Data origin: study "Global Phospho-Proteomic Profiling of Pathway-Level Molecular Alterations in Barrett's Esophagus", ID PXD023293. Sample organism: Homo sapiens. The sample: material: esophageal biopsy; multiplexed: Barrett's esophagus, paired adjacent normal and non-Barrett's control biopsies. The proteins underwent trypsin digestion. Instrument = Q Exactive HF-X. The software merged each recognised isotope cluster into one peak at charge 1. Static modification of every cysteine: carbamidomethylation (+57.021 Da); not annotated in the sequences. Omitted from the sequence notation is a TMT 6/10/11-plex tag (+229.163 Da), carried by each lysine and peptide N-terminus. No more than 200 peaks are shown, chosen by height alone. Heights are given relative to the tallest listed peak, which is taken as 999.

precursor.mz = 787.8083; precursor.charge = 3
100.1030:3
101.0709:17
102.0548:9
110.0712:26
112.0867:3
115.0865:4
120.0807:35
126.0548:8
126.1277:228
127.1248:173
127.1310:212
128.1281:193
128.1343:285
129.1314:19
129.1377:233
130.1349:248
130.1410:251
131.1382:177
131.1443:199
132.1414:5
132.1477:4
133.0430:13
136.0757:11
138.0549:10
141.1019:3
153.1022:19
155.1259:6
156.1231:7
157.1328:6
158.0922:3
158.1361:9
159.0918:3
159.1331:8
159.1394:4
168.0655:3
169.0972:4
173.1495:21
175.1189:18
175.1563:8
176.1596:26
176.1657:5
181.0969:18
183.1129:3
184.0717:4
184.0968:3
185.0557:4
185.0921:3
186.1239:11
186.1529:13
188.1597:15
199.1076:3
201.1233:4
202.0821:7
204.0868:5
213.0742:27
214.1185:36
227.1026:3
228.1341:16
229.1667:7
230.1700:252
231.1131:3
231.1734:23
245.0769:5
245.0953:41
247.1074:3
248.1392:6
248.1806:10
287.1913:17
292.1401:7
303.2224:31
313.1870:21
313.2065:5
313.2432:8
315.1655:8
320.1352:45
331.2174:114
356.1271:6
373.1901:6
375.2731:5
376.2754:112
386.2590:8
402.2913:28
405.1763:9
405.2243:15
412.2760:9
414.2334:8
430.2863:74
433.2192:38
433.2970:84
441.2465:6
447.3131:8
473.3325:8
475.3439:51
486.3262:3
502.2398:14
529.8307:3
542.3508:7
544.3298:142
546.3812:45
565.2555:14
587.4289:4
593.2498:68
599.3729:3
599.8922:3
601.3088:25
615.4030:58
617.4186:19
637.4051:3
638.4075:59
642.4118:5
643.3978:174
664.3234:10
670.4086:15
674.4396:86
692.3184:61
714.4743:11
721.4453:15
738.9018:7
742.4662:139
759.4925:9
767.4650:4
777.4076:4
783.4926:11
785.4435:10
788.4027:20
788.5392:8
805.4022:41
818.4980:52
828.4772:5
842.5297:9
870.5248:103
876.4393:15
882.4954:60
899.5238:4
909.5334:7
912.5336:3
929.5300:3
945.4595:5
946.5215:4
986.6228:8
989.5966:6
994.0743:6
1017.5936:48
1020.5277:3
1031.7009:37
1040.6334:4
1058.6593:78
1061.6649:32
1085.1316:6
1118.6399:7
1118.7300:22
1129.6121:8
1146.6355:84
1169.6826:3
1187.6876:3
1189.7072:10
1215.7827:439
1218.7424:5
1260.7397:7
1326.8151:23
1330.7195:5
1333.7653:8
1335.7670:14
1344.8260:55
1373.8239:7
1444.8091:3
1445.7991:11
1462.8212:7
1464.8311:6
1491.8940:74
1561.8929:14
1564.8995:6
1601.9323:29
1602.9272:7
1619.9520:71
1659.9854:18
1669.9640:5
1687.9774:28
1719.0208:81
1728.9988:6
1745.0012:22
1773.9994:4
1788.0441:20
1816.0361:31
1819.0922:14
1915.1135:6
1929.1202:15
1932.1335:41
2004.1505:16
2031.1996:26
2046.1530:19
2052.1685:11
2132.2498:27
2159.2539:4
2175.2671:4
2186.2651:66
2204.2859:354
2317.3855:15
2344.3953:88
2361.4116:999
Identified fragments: 376.2754: y(1); 433.2970: y(2); 546.3812: y(3); 617.4186: y(4); 674.4396: y(5); 1031.7009: y(6); 1118.7300: y(7); 1215.7827: y(8); 1344.8260: y(9); 1491.8940: y(10); 1619.9520: y(11); 1719.0208: y(12); 1932.1335: y(14); 2031.1996: y(15); 331.2174: b(1); 430.2863: b(2); 544.3298: b(3); 643.3978: b(4); 742.4662: b(5); 870.5248: b(6); 1017.5936: b(7); 1146.6355: b(8); 1330.7195: b(10); 1687.9774: b(11); 1745.0012: b(12); 1816.0361: b(13); 1929.1202: b(14); 1326.8151: y(9)-H2O; 1601.9323: y(11)-H2O; 1915.1135: y(14)-NH3; 412.2760: b(2)-H2O; 1129.6121: b(8)-NH3; 1669.9640: b(11)-H2O; 899.5238: b(13)-H2O²⁺; 303.2224: a(1); 402.2913: a(2); 615.4030: a(4); 714.4743: a(5); 842.5297: a(6); 989.5966: a(7); 1118.6399: a(8); 1659.9854: a(11); 1788.0441: a(13); 2361.4116: prec; 185.0921: internal PS; 186.1239: internal VN-CO; 199.1076: internal EP-CO; 214.1185: internal VN; 227.1026: internal EP; 228.1341: internal VQ; 313.1870: internal VNV; 405.1763: internal QFE; 441.2465: internal NVVQ; 486.3262: internal KGA; 542.3508: internal PSK; 599.3729: internal PSKG; 670.4086: internal PSKGA; 783.4926: internal PSKGAI; 101.0709: imm Q; 102.0548: imm E; 120.0807: imm F; 230.1700: cleaved tag; 126.1277: reporter; 127.1248: reporter; 127.1310: reporter; 128.1281: reporter; 128.1343: reporter; 129.1314: reporter; 129.1377: reporter; 130.1349: reporter; 130.1410: reporter; 131.1382: reporter; 131.1443: reporter; 132.1414: reporter iso1; 132.1477: reporter iso1; 231.1734: cleaved tag iso1; 1602.9272: y(11)-H2O iso1
What it could be:
#1 TVNVVQFEPSKGAIGK [almost certain]
Modified residues: only the fixed ones; Formula: C99[13C]12H184N23[15N]3O29; Precursor mass error: -0.2 ppm; Share of listed intensity explained: 75%; Bonds covered: 15 of 15; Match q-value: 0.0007; From protein: Glycine--tRNA ligase (GARS1, P41250); Protein positions: 491-506; Species: Homo sapiens; Precursor neutral mass: 2360.403 Da; Order not shown by the fragments: none